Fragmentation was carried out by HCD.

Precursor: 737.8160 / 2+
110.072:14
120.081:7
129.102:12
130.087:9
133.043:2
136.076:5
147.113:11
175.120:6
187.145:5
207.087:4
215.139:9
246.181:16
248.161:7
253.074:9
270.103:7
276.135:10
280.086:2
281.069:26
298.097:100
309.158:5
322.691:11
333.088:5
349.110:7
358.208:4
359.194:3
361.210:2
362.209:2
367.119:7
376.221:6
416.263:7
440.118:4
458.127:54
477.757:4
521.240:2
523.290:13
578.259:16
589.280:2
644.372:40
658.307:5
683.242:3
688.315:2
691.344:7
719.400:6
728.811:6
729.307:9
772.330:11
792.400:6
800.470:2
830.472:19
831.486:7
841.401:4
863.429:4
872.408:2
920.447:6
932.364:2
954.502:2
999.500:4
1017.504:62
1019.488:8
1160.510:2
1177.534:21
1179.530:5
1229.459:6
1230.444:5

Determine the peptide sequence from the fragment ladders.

Precursor: m/z 737.8160; charge: 2+; neutral mass: 1473.617 Da.

Beginning at water plus a proton (19.018), read the y ions from the C-terminus:
y1 147.113: +128.095 = K
y2 246.181: +99.068 = V
y3 361.210: +115.029 = D
y4 521.240: +160.030 = C(+57.02)
y5 578.259: +57.019 = G
y6 691.344: +113.085 = L/I
y7 792.400: +101.056 = T
y8 863.429: +71.029 = A
y9 920.447: +57.018 = G
y10 1017.504: +97.057 = P
y11 1177.534: +160.030 = C(+57.02)
What is left from the last y ion to MH+: 297.09 = a mass that would fit C(+57.02) + H

b series, N-terminal end first, starting from the mass of a proton (1.007):
b2 298.097: +297.090 = a mass that would fit C(+57.02) + H
b3 458.127: +160.030 = C(+57.02)
b? 683.242: +225.115 = a mass that would fit P + Q
b? 1229.459: +546.217 = a stretch of undetermined residues
Last b ion to MH+ minus water: 227.16 = a mass that would fit A + R, or K + V

Partial sequence: {297.090}C[Carbamidomethyl]PGATLGC[Carbamidomethyl]DVK. Read L as L or I.

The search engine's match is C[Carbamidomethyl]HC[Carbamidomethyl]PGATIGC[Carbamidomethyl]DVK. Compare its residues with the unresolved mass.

C[Carbamidomethyl]H weighs 297.090, for the gap of 297.090.
Calculated mass 1473.616 Da; observed 1473.617 Da.

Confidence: very strong
Peak annotations:
147.11	y1
246.18	y2
361.21	y3
521.24	y4
578.26	y5
691.34	y6
792.40	y7
863.43	y8
920.45	y9
1017.50	y10
1177.53	y11
298.10	b2
458.13	b3
683.24	b6
1229.46	b11
129.10	y1-H2O
130.09	y1-NH3
999.50	y10-H2O
1160.51	y11-NH3
280.09	b2-H2O
440.12	b3-H2O
133.04	a1
270.10	a2
728.81	p-H2O++
729.31	p-NH3++
187.15	internal TI-CO
215.14	internal TI
333.09	internal GC[Carbamidomethyl]D
110.07	H immonium